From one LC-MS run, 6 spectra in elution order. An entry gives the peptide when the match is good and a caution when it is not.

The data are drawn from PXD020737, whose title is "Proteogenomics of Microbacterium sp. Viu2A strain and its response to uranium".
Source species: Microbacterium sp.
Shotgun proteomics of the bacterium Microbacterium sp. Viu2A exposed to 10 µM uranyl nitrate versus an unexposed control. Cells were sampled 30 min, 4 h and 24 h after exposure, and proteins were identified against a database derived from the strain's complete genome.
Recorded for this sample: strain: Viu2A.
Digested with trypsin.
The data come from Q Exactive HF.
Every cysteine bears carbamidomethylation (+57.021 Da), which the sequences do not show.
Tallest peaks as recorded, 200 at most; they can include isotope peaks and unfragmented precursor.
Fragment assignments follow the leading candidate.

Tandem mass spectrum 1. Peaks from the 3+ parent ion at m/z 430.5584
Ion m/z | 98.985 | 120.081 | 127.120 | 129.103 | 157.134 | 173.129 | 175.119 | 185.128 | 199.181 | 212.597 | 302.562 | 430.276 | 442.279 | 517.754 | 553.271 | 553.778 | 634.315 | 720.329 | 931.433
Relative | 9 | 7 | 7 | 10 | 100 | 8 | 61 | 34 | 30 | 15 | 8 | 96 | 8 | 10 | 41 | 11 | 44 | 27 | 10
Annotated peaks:
Imm-F 120.08
a2 157.13
y1 175.12
b2 185.13
y9++ 517.75
y10++ 553.27
y10++ M+1 553.78
y6 720.33
Candidate: ALASARPGEFDR
Estimated confidence: 90%
Bonds covered: 4 of 11 | Precursor neutral mass: 1288.653 Da

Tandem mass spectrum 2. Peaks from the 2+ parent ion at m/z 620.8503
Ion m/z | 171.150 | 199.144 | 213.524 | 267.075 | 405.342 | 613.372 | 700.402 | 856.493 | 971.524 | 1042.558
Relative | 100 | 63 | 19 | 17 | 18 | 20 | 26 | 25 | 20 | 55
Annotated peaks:
a2 171.15
b2 199.14
y6 613.37
y7 700.40
y9 856.49
y10 971.52
y11 1042.56
Candidate: VVADGVSPAQVAK
Estimated confidence: 90%
Bonds covered: 5 of 12 | Precursor neutral mass: 1239.686 Da

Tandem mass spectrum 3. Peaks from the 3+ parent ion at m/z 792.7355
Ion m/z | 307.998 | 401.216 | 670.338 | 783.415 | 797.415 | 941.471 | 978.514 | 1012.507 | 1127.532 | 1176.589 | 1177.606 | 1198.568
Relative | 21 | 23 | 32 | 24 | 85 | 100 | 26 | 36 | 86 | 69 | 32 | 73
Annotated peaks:
b7 670.34
b8 783.42
y19++ 797.42
b10 941.47
y12 978.51
y14 1176.59
Candidate: RAAENAGIASSATPTGSGFGLGGGAAK
Estimated confidence: 60%
Precursor neutral mass: 2375.185 Da

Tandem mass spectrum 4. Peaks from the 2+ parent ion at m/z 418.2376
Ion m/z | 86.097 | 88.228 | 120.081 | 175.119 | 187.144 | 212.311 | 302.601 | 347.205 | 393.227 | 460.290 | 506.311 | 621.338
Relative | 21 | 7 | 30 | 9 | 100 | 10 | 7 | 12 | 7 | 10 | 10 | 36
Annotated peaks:
Imm-L/I 86.10
Imm-F 120.08
y1 175.12
a2 187.14
y3 393.23
y4 506.31
y5 621.34
Candidate: TIDIFAR
Estimated confidence: 99%
Bonds covered: 4 of 6 | Precursor neutral mass: 834.461 Da

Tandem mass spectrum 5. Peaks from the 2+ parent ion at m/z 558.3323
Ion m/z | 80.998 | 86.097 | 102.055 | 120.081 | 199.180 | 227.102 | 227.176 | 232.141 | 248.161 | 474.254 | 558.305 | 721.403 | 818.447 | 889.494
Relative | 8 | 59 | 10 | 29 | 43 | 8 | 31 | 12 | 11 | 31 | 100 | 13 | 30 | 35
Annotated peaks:
Imm-L/I 86.10
Imm-F 120.08
a2 199.18
b2 227.18
y6 721.40
y7 818.45
y8 889.49
Candidate: IIAPNSFVVR
Estimated confidence: 90%
Bonds covered: 3 of 9 | Precursor neutral mass: 1114.650 Da

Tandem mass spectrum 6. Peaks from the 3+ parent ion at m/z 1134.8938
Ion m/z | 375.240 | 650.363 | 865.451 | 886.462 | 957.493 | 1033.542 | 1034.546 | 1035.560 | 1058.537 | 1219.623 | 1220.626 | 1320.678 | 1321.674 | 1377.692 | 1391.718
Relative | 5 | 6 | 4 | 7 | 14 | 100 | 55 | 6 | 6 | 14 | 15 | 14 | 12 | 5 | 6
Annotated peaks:
y3 375.24
y5 650.36
y7 865.45
b8 886.46
b9 957.49
y9 1033.54
y9 M+1 1034.55
b10 1058.54
y10 1219.62
y10 M+1 1220.63
y11 1320.68
y11 M+1 1321.67
b13 1377.69
y12 1391.72
Candidate: GRESLETLATYGVTTGLDM(ox)ATWPASQFQSLR
Estimated confidence: 90%
Bonds covered: 11 of 30 | Protein match: Amidohydrolase (DC432_14890, A0A2T7VZK8) | Precursor neutral mass: 3401.660 Da